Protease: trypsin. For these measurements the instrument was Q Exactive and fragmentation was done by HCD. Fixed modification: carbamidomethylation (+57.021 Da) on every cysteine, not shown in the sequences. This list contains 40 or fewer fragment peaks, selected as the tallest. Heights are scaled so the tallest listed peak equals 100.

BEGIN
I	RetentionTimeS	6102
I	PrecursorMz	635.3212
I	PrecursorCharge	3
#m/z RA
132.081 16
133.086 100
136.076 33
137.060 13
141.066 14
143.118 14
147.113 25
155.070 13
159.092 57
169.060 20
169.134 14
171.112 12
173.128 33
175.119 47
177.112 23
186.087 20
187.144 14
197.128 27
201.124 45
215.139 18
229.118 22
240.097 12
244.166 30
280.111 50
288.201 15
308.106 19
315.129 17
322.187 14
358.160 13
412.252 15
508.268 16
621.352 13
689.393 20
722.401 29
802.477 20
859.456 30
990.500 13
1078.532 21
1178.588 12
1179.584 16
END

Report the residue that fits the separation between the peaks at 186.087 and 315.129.
A difference of 129.042 is observed; it matches glutamate (E), residue mass 129.043.

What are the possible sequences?
1. ANEQLGLTSMHTLWFR: 0.99

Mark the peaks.
175.119 [y1] | 322.187 [y2] | 508.268 [y3] | 621.352 [y4] | 722.401 [y5] | 859.456 [y6] | 990.500 [y7] | 1178.588 [y9] | 186.087 [b2] | 315.129 [b3] | 169.060 [b2-NH3] | 159.092 [Imm-W] | 1179.584 [y9 iso1]

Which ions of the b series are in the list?
b2 and b3.

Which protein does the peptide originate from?
Peroxidasin homolog (PXDN, Q92626), residues 978 to 993.

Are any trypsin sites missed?
Zero.